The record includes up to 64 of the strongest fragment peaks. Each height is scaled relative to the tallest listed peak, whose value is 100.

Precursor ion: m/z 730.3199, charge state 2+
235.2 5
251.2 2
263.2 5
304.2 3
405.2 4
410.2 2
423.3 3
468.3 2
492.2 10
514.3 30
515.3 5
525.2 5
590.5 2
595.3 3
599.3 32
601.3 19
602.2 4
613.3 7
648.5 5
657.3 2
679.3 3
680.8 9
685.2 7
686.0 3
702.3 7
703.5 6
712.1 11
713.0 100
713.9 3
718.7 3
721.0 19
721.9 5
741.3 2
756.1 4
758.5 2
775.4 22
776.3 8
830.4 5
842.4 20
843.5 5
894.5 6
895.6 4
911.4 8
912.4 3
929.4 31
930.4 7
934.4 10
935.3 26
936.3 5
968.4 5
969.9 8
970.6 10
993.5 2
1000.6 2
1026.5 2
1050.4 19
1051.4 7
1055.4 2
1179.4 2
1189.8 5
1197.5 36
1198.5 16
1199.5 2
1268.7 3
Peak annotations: 405.2: y4, 492.2: y5 +S, 775.4: y7 +PW, 935.3: y8 +C(cam), 468.3: y8++, 1050.4: y9 +D, 1197.5: y10 +F, 599.3: y10++, 680.8: y11++ +Y, 263.2: b2 +VY, 410.2: b3 +F, 525.2: b4 +D, 685.2: b5 +C(cam), 968.4: b7 +PW, 1055.4: b8 +S, 1179.4: y10-H2O, 235.2: a2, 657.3: a5, 721.0: parent-H2O++, 686.0: b5 isotope, 776.3: y7 isotope, 936.3: y8 isotope, 1051.4: y9 isotope, 1198.5: y10 isotope
ID: VYFDC(cam)PWSGSNK, 99%
Precursor mass error: +1.0 ppm | Matched intensity: 41% | Bond coverage: 7 of 11 | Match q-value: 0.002 | Measured neutral mass: 1458.625 Da | Termini: one end was not made by the enzyme

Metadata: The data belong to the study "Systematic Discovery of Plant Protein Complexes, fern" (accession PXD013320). The sample under study is from Ceratopteris richardii. The digest was prepared with trypsin. MS/MS acquired on Orbitrap Fusion. Expect fragment mass errors of up to 0.5 m/z.